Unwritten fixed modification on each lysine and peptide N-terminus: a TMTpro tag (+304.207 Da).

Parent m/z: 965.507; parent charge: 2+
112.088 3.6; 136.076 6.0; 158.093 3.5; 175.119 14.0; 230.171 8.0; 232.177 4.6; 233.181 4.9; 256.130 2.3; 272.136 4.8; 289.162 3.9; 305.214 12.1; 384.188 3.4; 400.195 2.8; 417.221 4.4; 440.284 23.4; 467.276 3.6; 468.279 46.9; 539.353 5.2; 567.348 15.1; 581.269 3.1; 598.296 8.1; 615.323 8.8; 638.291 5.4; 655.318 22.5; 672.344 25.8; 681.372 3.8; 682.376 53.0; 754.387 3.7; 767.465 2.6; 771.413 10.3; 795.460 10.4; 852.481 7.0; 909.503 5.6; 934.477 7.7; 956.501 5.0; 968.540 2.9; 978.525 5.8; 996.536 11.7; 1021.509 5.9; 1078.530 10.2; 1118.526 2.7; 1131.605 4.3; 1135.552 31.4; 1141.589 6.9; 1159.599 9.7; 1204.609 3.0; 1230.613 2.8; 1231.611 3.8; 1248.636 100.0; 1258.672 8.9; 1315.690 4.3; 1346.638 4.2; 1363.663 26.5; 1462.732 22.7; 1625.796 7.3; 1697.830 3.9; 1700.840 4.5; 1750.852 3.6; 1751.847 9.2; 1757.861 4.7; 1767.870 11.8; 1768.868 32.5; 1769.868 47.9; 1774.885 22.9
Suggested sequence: YVDLGGSYVGPTQNR
Conf.: confident
Mods: only the fixed ones
Chemical formula: C79[13C]7H133N21[15N]2O27
Matched intensity: 76%
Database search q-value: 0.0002
Protein: Amine oxidase [flavin-containing] B (Maob, Q8BW75)
Location: 53-67
Observed mass: 1928.999 Da
Residues whose order the peaks leave open: P11-T12
Matched peaks: 175.119 -> y1; 289.162 -> y2; 417.221 -> y3; 615.323 -> y5; 672.344 -> y6; 771.413 -> y7; 934.477 -> y8; 1021.509 -> y9; 1078.530 -> y10; 1135.552 -> y11; 1248.636 -> y12; 1363.663 -> y13; 1462.732 -> y14; 468.279 -> b1; 567.348 -> b2; 682.376 -> b3; 795.460 -> b4; 852.481 -> b5; 909.503 -> b6; 996.536 -> b7; 1159.599 -> b8; 1258.672 -> b9; 1315.690 -> b10; 158.093 -> y1-NH3; 272.136 -> y2-NH3; 400.195 -> y3-NH3; 598.296 -> y5-NH3; 655.318 -> y6-NH3; 754.387 -> y7-NH3; 1118.526 -> y11-NH3; 1231.611 -> y12-NH3; 1346.638 -> y13-NH3; 978.525 -> b7-H2O; 1141.589 -> b8-H2O; 440.284 -> a1; 539.353 -> a2; 767.465 -> a4; 968.540 -> a7; 1131.605 -> a8; 956.501 -> prec-H2O^2; 256.130 -> internal GPT; 384.188 -> internal GPTQ; 112.088 -> Imm-R-NH3; 136.076 -> Imm-Y; 305.214 -> tag ion

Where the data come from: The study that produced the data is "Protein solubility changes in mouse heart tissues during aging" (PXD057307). The biological material was derived from Mus musculus. Sample details: material: heart tissue; fraction: 40. The digesting enzyme was trypsin. How were the spectra acquired? On Q Exactive HF, using HCD.